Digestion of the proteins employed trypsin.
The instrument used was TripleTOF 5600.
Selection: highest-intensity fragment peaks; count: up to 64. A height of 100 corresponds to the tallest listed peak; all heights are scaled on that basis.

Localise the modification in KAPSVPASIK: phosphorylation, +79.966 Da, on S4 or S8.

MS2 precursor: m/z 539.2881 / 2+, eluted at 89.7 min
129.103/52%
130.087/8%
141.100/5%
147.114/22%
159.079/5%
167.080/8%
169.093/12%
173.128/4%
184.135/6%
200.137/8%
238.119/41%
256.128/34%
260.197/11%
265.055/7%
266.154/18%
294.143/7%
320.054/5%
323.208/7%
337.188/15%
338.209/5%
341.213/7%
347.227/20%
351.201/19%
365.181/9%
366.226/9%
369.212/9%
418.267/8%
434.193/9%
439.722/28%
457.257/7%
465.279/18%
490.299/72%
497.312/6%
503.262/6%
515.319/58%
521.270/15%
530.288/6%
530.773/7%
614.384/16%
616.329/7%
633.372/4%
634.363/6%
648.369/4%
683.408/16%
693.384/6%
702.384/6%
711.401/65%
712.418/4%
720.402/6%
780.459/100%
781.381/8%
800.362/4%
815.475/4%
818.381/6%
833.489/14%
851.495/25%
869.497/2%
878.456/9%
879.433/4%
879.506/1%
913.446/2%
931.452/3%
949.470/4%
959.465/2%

The ions y3 at 347.227, y5 at 515.319 and y6 at 614.384 fit S4 and not S8. Position of the modification: S4. Written out: KAPS[Phospho]VPASIK.

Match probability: 0.99
Assignments: 780.459 (y8-H3PO4), 490.299 (prec-H3PO4(2+)), 515.319 (y5), 129.103 (y1-H2O), 238.119 (internal PAS-H2O), 256.128 (internal PAS), 439.722 (y8(2+)), 851.495 (y9-H3PO4), 147.114 (y1), 347.227 (y3), 465.279 (b5-H3PO4), 614.384 (y6), 683.408 (y7-H3PO4), 833.489 (b9-H3PO4), 260.197 (y2), 369.212 (internal PASI), 200.137 (b2), 781.381 (y7), 418.267 (y4), 130.087 (y1-NH3), 265.055 (internal PS[Phospho]), 530.773 (prec-NH3(2+)), 720.402 (b8-H3PO4), 818.381 (b8), 497.312 (y5-H2O), 530.288 (prec-H2O(2+)), 949.470 (y9), 633.372 (b7-H3PO4), 800.362 (b8-H2O), 931.452 (b9), 913.446 (b9-H2O)